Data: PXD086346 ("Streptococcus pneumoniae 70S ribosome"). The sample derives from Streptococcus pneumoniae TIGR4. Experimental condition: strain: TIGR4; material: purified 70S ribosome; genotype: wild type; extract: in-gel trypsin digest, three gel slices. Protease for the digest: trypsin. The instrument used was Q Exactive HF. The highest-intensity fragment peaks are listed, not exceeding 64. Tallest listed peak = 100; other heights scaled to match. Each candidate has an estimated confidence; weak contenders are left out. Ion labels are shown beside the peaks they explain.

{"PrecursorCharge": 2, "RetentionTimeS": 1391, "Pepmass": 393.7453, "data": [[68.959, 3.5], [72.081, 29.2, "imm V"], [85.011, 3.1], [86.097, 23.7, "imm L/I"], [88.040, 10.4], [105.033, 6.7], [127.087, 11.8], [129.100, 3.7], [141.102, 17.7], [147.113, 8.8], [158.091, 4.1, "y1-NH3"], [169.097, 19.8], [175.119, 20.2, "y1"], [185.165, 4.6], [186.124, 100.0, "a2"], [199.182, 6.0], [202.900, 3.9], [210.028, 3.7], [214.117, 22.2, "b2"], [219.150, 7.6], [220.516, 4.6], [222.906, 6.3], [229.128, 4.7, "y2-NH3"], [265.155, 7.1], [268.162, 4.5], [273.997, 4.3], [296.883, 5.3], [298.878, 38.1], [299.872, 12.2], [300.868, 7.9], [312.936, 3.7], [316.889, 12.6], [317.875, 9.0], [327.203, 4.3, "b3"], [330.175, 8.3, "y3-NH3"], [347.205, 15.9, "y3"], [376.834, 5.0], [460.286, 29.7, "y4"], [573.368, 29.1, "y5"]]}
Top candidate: NVILTAR
Reliability: highly likely, 90%
Not ruled out: nothing close
Modified residues: none
Chemical formula: C34H63N11O10
Monoisotopic mass: 785.4759 Da
Explained intensity: 56%
Cleavages seen: 4 of 6
Protein: Oligopeptide transport ATP-binding protein AmiE (amiE, P0A2U8)
Protein's organism: Streptococcus pneumoniae
Observed mass: 785.476 Da